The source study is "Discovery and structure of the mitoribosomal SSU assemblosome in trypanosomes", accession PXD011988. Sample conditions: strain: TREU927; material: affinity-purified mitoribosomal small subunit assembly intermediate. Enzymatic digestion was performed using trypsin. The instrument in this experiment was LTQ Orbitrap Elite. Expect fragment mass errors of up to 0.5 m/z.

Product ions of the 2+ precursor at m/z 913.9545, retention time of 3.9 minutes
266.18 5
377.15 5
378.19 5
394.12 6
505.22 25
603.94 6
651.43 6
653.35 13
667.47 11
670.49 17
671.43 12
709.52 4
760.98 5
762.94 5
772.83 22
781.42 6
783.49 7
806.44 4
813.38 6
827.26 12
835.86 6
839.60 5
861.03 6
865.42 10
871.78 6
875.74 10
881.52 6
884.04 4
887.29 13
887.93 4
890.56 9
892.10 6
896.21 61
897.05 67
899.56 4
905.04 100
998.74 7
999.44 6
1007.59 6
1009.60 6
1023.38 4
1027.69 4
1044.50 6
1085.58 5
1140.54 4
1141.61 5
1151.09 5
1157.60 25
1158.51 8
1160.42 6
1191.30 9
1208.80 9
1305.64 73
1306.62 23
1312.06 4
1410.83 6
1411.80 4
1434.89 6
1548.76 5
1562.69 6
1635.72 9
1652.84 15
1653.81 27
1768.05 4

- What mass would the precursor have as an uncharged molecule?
  Taking the proton mass 1.00728 off the m/z and then multiplying by 2 gives 1825.894 Da.

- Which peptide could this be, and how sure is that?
  QHQQPPLSQQQQHSR (0.99)

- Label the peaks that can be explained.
  266.18 [b2] | 377.15 [b3-17] | 394.12 [b3] | 505.22 [b4-17] | 653.35 [y11^2+] | 781.42 [y13^2+] | 783.49 [y6] | 827.26 [b14^2+] | 899.56 [b8-17] | 905.04 [precursor-18^2+] | 998.74 [y8] | 1027.69 [b9-17] | 1044.50 [b9] | 1208.80 [y10] | 1305.64 [y11] | 1306.62 [y11 isotope] | 1410.83 [b12-18] | 1548.76 [b13-17] | 1635.72 [b14-17] | 1652.84 [b14]

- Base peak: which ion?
  The ion at m/z 905.04 is precursor-18^2+, corresponding to the whole peptide after loss of water.

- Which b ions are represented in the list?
  b2, b3, b9 and b14.

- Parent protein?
  Uncharacterized protein (Tb08.5H5.480, Q57UJ2), residues 1721 to 1735.